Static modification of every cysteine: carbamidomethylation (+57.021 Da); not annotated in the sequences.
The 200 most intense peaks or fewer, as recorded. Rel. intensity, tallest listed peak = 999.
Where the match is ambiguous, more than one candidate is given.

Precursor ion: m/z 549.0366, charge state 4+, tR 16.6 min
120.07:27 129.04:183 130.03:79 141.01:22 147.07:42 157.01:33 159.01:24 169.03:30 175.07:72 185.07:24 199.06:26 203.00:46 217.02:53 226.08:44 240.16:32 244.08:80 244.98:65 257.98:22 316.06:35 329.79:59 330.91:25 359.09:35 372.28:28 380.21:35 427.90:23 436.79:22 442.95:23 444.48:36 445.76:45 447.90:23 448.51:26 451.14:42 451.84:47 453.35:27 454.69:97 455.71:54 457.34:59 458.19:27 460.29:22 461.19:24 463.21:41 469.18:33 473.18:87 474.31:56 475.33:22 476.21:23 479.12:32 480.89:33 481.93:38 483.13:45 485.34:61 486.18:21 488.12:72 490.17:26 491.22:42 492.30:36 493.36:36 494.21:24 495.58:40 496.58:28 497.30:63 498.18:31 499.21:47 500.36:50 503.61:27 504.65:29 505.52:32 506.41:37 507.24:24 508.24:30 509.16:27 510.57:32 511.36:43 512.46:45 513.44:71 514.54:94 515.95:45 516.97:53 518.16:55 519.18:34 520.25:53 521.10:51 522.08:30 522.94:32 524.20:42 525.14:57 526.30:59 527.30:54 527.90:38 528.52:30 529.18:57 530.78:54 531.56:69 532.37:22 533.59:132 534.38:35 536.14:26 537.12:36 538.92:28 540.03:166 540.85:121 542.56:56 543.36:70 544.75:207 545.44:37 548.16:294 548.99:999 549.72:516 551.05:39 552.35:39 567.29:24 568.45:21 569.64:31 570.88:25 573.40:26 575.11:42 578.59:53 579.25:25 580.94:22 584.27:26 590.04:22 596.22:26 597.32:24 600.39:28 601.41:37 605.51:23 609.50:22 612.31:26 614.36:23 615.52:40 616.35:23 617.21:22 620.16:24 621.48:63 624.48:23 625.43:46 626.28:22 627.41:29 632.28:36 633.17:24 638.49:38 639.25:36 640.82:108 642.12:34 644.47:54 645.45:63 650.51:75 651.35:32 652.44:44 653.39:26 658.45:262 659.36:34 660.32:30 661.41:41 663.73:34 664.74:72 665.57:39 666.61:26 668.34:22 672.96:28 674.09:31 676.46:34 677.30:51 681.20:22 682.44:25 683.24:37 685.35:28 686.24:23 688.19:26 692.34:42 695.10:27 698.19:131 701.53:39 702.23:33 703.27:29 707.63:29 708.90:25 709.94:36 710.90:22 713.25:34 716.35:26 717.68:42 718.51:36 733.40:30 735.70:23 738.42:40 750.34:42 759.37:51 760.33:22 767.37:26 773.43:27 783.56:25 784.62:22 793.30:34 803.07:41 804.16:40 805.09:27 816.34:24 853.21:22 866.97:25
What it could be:
  DENEKPKPVEGGPGTGQTKPK [0.99]
Modifications: none
Theoretical neutral mass: 2192.1073 Da
Matched intensity: 14%
Bond coverage: 12 of 20
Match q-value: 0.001
Protein match: Uncharacterized protein (A0A913XC09)
Protein positions: 204-224
Organism: Exaiptasia diaphana
Measured neutral mass: 2192.117 Da
Residues whose order the peaks leave open: D1-N3, K5-P6, K7-E10, G16-Q17
Peak labels:
658.45  y6
544.75  precursor-H2O^4
129.04  y1-H2O
640.82  b12^2
514.54  y11^2
473.18  y4
244.08  y2
488.12  b4
217.02  a2
759.37  y7
147.07  y1
359.09  b3
713.25  b6
659.36  y6 isotope
372.28  y3
816.34  y8
760.33  y7 isotope

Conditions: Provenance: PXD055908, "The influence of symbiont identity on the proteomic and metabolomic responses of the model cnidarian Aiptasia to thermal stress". Biological source: Exaiptasia diaphana. Recorded for this sample: material: host tissue fraction (symbionts removed). Protease: trypsin. Instrument = Orbitrap Fusion Lumos; fragmentation = HCD. Fragment tolerance: 0.5 m/z.